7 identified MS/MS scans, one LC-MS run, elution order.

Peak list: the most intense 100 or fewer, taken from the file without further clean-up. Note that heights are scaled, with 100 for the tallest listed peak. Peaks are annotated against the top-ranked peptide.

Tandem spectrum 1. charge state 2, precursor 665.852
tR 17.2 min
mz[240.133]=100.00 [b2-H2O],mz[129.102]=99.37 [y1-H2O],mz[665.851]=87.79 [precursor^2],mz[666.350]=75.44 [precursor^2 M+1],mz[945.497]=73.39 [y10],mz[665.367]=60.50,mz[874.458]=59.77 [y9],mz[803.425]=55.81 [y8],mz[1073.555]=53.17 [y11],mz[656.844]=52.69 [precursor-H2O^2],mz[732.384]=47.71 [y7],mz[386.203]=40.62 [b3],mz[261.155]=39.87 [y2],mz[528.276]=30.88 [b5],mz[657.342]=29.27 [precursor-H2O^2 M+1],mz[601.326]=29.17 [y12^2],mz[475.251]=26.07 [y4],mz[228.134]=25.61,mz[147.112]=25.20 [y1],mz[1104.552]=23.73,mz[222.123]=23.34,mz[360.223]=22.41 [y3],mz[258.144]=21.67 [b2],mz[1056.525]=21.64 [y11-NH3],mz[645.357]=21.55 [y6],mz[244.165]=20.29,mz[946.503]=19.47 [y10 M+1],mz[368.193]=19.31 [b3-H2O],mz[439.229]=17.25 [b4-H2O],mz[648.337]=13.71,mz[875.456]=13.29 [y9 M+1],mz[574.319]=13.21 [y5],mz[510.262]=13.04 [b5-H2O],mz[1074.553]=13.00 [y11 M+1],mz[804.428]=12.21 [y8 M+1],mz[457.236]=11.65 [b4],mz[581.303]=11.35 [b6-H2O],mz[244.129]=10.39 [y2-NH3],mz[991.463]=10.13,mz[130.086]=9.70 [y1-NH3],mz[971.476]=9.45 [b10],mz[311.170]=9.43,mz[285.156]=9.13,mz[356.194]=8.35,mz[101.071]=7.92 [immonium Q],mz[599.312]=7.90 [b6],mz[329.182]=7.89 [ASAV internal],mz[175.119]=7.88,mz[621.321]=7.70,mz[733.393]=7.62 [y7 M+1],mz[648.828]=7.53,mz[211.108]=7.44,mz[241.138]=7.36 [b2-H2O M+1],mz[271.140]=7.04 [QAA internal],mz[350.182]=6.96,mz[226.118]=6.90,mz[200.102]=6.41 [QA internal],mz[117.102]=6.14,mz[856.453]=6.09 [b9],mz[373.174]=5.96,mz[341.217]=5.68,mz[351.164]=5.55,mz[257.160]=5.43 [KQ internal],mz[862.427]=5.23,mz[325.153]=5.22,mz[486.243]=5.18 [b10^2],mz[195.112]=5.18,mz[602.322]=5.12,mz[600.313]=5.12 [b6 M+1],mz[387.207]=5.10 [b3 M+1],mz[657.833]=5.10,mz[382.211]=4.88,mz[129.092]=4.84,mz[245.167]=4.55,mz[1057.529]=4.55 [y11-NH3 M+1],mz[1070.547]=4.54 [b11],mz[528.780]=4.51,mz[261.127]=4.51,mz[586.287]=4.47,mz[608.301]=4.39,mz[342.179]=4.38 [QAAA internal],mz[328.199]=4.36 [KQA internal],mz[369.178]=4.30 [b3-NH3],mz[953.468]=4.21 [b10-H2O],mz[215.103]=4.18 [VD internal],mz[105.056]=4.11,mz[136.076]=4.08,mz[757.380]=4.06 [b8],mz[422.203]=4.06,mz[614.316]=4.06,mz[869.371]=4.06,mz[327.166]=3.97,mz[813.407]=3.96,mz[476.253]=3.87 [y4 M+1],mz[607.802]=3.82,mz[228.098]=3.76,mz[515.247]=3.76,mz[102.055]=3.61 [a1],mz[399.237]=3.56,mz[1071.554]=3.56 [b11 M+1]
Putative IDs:
  EKQAAASAVDVNK | confident, 99%
Matched intensity: 78%
Probably co-isolated: VQIEDSGEAQKK, 2+, precursor 666.34. Ions: b2 228.134, b3 341.217, y8 862.427, y9 991.463, y10 1104.552

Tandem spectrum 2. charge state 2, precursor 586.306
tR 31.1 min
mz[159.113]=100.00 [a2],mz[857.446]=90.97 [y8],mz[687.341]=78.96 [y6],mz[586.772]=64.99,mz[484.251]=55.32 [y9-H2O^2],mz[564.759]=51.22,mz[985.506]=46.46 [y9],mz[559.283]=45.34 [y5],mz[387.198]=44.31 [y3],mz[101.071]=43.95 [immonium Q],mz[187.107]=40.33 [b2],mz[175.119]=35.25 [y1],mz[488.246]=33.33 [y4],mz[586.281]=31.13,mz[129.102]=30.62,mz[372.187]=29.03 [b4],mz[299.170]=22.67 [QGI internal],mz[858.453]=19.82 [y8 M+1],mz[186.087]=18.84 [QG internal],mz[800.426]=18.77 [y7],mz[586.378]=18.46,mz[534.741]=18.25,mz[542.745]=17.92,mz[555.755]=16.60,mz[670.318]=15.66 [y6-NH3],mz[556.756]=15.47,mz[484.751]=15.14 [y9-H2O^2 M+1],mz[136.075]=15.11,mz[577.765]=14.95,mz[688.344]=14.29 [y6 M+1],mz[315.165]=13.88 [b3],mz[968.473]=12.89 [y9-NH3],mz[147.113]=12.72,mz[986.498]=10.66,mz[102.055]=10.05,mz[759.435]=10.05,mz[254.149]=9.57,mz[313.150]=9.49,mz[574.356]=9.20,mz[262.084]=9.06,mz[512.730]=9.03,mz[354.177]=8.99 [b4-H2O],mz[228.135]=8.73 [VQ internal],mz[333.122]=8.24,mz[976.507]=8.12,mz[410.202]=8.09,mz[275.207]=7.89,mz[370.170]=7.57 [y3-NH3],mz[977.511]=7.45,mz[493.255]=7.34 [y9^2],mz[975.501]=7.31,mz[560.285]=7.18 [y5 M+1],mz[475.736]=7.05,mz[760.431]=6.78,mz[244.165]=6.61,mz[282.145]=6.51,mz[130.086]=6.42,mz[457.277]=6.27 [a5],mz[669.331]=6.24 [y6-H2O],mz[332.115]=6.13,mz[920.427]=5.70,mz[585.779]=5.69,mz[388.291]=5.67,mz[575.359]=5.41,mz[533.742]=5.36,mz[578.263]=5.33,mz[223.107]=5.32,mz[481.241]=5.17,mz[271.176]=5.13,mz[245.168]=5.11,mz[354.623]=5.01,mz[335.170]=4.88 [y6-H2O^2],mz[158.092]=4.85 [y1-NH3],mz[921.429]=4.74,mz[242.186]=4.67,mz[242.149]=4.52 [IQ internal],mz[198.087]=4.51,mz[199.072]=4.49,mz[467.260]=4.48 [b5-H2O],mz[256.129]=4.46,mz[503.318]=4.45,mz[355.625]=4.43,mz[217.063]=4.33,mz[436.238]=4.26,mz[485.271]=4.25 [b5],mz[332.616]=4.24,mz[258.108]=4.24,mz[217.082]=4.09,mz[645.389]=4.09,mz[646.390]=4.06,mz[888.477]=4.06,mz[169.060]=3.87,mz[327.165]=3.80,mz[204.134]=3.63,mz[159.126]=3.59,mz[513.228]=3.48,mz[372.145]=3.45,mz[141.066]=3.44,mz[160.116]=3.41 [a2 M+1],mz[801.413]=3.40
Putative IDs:
  SVQGIQATPDR | confident, 99%
Matched intensity: 58%
Probably co-isolated: M[+15.9949]NAM[+15.9949]NNASENAADLKK, 3+, precursor 585.27. Ions: y1 147.113, b2 262.084, y2 275.207, b3 333.122, y3 388.291, y4 503.318, y5 574.356, y6 645.389, y7 759.435, y8 888.477

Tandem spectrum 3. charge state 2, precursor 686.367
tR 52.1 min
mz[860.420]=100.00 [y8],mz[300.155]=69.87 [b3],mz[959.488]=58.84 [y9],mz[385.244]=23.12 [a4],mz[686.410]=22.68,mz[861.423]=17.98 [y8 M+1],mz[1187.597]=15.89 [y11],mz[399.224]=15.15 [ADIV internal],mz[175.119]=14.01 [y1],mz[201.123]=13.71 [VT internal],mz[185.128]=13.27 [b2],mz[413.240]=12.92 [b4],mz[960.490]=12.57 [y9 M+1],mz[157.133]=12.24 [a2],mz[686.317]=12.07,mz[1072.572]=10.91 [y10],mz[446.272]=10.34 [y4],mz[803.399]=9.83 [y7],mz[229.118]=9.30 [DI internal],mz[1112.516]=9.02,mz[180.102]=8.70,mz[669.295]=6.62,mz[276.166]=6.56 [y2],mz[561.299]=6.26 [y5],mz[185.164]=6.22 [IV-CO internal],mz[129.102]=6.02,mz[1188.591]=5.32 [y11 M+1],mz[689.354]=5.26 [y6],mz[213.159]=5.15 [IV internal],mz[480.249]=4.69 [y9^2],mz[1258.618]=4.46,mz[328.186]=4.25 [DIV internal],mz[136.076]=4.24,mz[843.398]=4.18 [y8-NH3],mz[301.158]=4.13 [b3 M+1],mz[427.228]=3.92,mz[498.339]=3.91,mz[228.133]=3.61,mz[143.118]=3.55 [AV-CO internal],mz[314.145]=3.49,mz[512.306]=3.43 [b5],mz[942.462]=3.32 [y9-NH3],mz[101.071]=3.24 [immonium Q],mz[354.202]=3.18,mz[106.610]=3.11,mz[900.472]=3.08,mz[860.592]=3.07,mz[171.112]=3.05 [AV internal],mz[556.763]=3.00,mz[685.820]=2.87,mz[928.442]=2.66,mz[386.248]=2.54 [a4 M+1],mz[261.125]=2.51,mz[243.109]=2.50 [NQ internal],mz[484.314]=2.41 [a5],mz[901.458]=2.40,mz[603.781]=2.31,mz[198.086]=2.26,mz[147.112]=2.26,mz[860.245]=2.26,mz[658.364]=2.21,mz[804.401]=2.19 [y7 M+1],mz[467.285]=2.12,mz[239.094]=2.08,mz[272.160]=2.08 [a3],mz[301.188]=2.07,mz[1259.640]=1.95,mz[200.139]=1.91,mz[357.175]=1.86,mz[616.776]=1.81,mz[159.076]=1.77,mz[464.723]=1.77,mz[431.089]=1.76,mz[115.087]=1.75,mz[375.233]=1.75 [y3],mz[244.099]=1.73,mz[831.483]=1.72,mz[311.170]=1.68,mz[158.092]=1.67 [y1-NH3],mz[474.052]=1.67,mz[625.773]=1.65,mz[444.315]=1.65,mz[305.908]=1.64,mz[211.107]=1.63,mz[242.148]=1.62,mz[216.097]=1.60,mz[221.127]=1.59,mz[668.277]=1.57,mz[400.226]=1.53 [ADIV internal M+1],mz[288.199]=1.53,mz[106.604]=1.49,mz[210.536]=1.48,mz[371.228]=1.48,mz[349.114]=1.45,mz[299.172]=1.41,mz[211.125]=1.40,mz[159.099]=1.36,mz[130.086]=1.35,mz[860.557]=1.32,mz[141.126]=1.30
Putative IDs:
  IADIVGNQDAVTR | confident, 99%
Matched intensity: 74%

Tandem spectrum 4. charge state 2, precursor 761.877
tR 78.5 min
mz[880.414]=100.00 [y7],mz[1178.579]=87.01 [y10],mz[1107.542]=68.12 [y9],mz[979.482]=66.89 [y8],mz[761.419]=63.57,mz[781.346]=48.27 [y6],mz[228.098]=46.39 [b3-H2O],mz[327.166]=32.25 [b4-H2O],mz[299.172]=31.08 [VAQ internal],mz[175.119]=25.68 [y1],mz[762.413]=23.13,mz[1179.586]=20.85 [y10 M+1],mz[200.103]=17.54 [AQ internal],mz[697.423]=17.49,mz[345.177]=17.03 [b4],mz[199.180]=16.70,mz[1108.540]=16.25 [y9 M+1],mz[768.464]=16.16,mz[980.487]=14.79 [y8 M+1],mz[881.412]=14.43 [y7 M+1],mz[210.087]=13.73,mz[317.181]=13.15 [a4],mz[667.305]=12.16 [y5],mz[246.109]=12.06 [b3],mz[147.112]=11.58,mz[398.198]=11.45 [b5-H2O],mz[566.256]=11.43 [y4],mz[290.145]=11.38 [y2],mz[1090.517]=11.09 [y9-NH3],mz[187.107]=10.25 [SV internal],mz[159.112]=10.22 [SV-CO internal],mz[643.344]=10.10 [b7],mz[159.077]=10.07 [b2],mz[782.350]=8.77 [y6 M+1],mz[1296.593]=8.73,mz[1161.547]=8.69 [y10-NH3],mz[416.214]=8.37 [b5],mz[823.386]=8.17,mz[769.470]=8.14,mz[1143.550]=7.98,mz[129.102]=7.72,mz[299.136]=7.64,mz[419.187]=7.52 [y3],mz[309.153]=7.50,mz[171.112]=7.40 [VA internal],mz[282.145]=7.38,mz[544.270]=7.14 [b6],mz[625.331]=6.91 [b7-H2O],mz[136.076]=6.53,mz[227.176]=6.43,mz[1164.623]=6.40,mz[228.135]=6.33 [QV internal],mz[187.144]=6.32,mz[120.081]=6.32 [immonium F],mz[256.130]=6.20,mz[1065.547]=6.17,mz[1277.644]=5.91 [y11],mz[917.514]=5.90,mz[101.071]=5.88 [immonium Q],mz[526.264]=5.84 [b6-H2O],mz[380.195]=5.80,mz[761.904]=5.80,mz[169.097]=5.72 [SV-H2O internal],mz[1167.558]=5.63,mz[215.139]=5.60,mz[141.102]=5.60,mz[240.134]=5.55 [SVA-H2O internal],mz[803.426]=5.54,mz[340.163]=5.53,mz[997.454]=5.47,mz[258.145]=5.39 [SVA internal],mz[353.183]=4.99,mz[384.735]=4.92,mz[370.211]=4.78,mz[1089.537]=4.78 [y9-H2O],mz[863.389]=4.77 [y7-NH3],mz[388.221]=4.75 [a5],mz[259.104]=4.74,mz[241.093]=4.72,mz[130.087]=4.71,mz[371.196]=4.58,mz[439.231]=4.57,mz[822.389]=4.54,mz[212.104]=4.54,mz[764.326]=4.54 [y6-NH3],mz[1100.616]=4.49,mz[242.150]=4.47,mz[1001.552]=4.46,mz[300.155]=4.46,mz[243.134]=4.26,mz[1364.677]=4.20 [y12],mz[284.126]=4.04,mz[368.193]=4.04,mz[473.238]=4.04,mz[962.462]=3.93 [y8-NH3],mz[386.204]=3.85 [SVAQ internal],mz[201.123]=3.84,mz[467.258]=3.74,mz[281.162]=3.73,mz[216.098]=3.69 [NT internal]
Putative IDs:
  ASSVAQVVNTFEDR | confident, 99%
Matched intensity: 68%

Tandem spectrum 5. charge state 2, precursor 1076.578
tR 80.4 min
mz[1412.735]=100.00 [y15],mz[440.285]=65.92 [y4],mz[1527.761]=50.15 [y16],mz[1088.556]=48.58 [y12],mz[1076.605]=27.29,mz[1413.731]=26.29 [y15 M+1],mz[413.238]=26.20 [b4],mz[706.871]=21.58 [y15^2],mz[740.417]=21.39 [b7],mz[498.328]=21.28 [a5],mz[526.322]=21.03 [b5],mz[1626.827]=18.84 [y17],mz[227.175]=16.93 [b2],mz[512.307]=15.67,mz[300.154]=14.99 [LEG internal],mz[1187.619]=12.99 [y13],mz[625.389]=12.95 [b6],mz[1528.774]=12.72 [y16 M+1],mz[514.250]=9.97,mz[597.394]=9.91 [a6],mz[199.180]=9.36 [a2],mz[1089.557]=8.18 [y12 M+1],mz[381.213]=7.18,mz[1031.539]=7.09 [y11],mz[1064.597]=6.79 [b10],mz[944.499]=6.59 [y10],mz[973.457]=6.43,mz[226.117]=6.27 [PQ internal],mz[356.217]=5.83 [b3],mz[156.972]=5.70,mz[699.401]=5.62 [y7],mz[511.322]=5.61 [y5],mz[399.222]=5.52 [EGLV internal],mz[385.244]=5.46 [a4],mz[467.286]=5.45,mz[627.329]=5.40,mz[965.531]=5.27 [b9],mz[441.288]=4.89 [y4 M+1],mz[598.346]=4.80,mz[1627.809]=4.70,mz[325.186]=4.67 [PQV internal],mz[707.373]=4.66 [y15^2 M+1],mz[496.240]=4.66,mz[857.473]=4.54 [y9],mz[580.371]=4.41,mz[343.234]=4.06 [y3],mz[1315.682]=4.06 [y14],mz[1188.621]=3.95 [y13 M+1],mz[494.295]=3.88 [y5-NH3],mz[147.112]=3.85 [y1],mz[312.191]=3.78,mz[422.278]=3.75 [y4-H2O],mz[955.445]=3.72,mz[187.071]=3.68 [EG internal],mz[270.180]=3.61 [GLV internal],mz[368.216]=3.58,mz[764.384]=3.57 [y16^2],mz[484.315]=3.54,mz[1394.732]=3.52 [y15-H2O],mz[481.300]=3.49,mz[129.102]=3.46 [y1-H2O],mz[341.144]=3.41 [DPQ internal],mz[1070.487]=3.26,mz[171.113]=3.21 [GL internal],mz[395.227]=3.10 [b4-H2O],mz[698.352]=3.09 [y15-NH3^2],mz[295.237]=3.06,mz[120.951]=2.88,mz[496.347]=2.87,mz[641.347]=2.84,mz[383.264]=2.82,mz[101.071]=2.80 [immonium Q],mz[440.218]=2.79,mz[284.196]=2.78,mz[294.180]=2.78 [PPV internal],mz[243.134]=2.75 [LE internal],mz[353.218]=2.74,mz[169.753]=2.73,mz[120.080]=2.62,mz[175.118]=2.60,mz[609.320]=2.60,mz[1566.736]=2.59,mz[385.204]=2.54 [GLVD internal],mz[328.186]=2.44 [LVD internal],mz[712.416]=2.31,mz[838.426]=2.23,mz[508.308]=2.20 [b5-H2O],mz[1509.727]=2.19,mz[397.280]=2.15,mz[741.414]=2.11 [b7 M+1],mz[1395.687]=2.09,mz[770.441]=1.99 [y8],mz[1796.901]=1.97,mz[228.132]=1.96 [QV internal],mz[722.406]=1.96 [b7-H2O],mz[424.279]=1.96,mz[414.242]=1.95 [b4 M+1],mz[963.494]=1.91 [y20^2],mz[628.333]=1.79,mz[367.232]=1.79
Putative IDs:
  LLEGLVDPQVGSSSATSAPPVK | confident, 99%
Matched intensity: 79%

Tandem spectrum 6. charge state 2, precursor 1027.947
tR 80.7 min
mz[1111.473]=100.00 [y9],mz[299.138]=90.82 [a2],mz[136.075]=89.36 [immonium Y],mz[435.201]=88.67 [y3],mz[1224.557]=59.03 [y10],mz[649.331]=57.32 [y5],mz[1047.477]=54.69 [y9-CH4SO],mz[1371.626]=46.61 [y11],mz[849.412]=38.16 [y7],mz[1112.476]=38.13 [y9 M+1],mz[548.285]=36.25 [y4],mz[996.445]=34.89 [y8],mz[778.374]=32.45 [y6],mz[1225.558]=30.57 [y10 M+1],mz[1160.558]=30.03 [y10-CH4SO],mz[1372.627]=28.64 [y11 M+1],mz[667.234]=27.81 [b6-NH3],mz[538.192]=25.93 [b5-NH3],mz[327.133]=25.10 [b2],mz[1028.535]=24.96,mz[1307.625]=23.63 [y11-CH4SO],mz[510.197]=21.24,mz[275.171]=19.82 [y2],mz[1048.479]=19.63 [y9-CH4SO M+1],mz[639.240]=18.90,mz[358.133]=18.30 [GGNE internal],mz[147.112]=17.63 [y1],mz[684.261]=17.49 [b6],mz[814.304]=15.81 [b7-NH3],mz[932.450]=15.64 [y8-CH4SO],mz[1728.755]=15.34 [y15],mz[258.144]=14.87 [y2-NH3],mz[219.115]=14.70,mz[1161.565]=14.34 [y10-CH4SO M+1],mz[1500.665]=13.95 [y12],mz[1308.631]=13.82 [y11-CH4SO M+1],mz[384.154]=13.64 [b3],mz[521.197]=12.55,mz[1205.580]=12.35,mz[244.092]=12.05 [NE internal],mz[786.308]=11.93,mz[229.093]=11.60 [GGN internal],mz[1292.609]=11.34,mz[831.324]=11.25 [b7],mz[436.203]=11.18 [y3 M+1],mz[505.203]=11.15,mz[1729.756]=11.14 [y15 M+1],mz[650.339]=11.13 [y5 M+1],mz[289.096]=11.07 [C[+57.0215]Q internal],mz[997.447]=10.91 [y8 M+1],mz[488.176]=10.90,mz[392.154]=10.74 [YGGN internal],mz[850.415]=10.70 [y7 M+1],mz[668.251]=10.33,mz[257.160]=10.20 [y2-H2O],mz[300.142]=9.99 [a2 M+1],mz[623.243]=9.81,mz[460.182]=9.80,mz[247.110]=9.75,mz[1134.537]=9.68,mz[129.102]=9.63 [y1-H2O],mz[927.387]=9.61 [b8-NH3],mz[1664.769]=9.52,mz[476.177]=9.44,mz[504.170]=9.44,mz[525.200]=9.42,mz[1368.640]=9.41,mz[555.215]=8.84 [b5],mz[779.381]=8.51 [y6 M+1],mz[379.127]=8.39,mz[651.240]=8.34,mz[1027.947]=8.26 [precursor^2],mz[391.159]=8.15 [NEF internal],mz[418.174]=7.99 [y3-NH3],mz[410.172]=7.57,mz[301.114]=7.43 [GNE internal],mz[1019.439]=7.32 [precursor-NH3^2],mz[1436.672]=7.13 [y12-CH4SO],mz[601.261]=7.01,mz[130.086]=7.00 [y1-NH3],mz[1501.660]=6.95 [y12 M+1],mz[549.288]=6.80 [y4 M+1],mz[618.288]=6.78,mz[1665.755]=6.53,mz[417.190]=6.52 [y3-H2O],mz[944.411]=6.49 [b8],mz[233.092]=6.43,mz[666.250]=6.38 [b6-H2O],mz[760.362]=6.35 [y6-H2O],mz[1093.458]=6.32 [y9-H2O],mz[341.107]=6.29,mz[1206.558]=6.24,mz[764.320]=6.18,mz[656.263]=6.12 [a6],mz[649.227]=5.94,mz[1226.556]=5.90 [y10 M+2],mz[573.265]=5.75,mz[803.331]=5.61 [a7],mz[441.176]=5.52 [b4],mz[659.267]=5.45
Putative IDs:
  YYGGNEFIDM[+15.9949]AETLC[+57.0215]QK | confident, 99%
Matched intensity: 81%
Probably co-isolated: M[+15.9949]VYDYYASGAEDQWTLK, 2+, precursor 1028.45. Ions: b2 247.110, b3 410.172, b4 525.200, y10 1134.537, y11 1205.580, y12 1368.640

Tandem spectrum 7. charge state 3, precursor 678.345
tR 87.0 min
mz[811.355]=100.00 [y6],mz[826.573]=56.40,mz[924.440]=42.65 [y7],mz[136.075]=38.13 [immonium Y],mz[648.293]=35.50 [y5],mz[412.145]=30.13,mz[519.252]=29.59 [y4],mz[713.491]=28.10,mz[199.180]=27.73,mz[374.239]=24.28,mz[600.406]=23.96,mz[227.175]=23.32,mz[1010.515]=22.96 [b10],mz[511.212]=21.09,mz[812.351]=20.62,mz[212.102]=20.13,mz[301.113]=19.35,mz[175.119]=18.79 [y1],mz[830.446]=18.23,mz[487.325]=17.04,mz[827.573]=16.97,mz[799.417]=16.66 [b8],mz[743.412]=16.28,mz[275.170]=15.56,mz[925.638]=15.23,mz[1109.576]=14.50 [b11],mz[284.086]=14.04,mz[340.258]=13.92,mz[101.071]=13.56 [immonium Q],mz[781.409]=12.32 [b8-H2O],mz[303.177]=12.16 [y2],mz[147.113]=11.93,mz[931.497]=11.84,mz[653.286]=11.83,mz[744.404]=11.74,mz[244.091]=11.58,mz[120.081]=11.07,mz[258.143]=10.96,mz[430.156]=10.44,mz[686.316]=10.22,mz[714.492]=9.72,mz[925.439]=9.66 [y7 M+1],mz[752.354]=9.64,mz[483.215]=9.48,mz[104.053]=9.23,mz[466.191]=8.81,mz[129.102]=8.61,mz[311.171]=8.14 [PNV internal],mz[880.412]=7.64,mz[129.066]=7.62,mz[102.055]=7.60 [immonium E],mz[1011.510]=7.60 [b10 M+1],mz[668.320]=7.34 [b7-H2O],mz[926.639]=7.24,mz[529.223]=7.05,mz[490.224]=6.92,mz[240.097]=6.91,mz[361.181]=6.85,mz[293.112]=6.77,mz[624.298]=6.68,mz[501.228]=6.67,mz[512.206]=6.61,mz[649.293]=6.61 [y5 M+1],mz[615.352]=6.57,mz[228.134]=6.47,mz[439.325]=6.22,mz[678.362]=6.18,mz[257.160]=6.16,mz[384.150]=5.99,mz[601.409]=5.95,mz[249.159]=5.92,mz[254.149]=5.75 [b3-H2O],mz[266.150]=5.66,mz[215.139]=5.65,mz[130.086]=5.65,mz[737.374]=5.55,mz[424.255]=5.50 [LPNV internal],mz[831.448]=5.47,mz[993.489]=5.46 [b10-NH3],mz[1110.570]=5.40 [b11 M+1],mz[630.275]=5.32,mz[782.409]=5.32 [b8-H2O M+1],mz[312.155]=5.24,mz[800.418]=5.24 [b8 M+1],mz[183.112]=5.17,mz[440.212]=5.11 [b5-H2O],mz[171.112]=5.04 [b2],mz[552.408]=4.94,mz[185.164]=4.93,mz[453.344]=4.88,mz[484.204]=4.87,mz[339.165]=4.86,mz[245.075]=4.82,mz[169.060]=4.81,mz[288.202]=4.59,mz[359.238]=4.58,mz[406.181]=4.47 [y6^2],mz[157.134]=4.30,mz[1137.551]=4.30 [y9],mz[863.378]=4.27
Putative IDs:
  LGTEGLDLPNVIYESEQR | confident, 99%
Matched intensity: 36%
Probably co-isolated: EGDQVLLLIVQK, 2+, precursor 677.90. Ions: y1 147.113, y2 275.170, y3 374.239, b4 430.156, y4 487.325, b5 529.223, y5 600.406, y6 713.491, y7 826.573, y8 925.638

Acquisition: Species sampled: Marchantia polymorpha. Recorded for this sample: run type: fraction series; material: thallus with rhizoids; pooled conditions: Tak-1, Tak-2, Mpfer-1, Mpmri-1; extract: strong cation exchange fractionation; fraction: SCX fraction 5. Enzyme: trypsin. MS/MS on Q Exactive Plus, fragmentation by HCD.